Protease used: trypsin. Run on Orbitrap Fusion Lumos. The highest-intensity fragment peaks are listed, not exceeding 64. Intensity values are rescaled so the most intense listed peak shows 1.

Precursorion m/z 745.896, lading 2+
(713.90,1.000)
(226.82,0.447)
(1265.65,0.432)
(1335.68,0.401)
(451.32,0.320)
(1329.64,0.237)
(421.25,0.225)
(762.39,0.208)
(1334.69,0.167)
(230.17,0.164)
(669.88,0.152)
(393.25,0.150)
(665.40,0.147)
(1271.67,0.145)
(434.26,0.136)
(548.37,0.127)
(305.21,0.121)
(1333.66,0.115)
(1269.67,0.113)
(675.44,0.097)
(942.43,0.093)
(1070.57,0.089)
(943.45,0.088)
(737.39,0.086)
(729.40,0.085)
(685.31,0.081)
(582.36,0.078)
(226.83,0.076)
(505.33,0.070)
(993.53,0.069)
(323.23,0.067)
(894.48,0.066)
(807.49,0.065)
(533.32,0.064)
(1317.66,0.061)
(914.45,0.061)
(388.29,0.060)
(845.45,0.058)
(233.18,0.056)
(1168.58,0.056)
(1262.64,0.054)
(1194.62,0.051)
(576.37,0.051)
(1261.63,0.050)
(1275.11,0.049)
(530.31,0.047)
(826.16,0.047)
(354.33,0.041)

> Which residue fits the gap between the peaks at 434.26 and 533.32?
Observed difference: 99.06. Matching residue: valine (V). Residue mass: 99.07.

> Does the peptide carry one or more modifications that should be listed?
Yes, namely a TMTpro tag on the N-terminus, oxidation on M5 and a TMTpro tag on K7.

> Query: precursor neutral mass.
Computed: 1489.777 Da. Method: (m/z − 1.00728) × 2.

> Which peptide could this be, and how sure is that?
(tmtpro)-EVNDM(ox)MK(tmtpro)
Probability correct: 0.95
Runners-up: none found

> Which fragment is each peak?
mz,ion
451.32,y(1)
582.36,y(2)
729.40,y(3)
434.26,b(1)
533.32,b(2)
762.39,b(4)
665.40,y(3)-CH4SO
993.53,y(6)-CH4SO
505.33,a(2)
713.90,p-CH4SO^2+
305.21,intact tag

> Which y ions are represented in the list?
y1, y2 and y3.

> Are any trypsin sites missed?
It has none.